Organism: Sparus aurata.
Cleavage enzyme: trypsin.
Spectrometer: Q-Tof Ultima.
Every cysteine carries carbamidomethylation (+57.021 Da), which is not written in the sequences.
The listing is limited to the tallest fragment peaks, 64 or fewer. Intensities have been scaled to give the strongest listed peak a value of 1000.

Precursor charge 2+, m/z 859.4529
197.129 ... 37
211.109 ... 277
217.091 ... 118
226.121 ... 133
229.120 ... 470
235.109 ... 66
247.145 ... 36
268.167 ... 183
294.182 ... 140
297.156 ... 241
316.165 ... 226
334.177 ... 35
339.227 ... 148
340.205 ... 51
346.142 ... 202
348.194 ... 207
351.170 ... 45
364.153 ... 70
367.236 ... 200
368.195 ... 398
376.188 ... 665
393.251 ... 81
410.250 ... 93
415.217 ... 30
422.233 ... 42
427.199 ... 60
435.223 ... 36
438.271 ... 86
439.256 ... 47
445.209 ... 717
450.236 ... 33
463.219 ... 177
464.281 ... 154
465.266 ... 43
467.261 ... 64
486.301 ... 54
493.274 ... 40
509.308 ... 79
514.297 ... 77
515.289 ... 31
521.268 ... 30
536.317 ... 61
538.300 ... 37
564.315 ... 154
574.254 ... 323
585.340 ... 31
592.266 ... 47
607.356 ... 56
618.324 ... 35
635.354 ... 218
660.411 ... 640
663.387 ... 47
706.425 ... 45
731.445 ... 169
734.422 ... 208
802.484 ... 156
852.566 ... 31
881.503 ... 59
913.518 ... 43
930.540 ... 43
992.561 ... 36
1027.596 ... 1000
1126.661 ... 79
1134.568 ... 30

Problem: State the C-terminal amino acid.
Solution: Lysine, written K.

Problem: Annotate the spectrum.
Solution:
294.182 → y2
393.251 → y3
464.281 → y4
660.411 → y6
731.445 → y7
802.484 → y8
930.540 → y9
1027.596 → y10
514.297 → y10 2+
1126.661 → y11
229.120 → b2
376.188 → b3
463.219 → b4
592.266 → b5
913.518 → y9-NH3
211.109 → b2-H2O
445.209 → b4-H2O
574.254 → b5-H2O
348.194 → a3
435.223 → a4
197.129 → int. VP
226.121 → int. PQ
235.109 → int. FS
247.145 → int. VF
268.167 → int. APV
297.156 → int. PQA
316.165 → int. VFS-H2O
334.177 → int. VFS
346.142 → int. FSE-H2O
364.153 → int. FSE
367.236 → int. PVAV
368.195 → int. PQAA
564.315 → int. PQAAPV

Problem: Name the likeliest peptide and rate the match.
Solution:
1. (+42.01)-SVFSEVPQAAPVAVFK - 99%

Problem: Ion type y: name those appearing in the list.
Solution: y2, y3, y4, y6, y7, y8, y9, y10 and y11.

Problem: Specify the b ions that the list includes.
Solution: b2, b3, b4 and b5.

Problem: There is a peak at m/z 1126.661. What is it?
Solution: At m/z 1126.661: y11, corresponding to the last 11 residues (VPQAAPVAVFK), charge 1+.